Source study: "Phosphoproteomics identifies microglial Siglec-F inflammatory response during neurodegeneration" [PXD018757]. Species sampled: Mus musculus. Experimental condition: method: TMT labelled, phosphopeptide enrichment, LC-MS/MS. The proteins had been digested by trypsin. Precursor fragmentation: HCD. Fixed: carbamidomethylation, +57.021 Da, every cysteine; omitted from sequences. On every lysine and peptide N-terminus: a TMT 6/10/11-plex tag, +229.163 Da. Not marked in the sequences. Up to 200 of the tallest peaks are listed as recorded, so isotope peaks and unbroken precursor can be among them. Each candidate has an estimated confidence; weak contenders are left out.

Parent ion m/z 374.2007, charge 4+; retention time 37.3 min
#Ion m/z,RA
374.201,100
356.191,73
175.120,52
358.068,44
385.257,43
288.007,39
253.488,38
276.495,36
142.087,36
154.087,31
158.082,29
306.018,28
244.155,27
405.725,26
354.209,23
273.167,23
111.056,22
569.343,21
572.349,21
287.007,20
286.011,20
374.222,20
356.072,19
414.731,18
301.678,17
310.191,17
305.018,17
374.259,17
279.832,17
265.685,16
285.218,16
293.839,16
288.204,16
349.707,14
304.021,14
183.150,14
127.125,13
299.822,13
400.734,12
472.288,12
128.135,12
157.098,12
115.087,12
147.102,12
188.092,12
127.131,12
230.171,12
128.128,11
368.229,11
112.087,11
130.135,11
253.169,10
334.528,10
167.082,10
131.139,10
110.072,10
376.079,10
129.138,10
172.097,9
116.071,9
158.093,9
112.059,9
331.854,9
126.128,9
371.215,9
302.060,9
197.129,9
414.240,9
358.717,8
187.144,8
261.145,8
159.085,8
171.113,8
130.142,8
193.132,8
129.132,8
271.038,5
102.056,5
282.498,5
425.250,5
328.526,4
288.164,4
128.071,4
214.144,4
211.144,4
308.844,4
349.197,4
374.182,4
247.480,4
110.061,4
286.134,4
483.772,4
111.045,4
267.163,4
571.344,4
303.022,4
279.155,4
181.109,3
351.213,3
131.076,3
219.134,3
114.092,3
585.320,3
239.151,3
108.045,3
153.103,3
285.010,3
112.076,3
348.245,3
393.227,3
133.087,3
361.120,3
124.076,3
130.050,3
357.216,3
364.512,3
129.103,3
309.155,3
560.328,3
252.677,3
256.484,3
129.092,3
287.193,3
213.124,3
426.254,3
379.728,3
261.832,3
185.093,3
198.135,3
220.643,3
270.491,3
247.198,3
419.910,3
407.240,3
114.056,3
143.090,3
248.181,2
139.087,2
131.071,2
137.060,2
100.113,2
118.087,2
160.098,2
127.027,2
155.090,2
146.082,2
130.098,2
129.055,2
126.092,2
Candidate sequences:
* TRDRS[Phospho]PSPLR, 85%
* T[Phospho]RDRSPSPLR, 10%
The fragments leave the site open.
PTMs: phosphorylation on S5 | Theoretical neutral mass: 1492.7714 Da | Precursor mass error: +1.5 ppm | Share of listed intensity explained: 30% | Bond coverage: 7 of 9 | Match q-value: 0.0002 | Observed mass: 1492.774 Da | Residues the ladder does not order: T1-D3
Interpreted peaks (top candidate): 112.09: imm R-17, 126.13: tag reporter, 127.13: tag reporter, 127.13: tag reporter, 128.13: tag reporter, 128.14: tag reporter, 129.13: tag reporter, 129.14: tag reporter, 130.14: tag reporter, 130.14: tag reporter, 131.14: tag reporter, 158.09: y1-17, 175.12: y1, 193.13: y3^2, 230.17: whole tag, 253.49: b4^3, 288.20: y2, 301.68: b3^2, 309.16: b5^3, 349.71: precursor-98^4, 368.23: y3-17, 371.22: b4-17^2, 374.20: precursor^4, 379.73: b4^2, 385.26: y3, 414.24: b5-98^2, 472.29: y4, 569.34: y5, 585.32: b3-17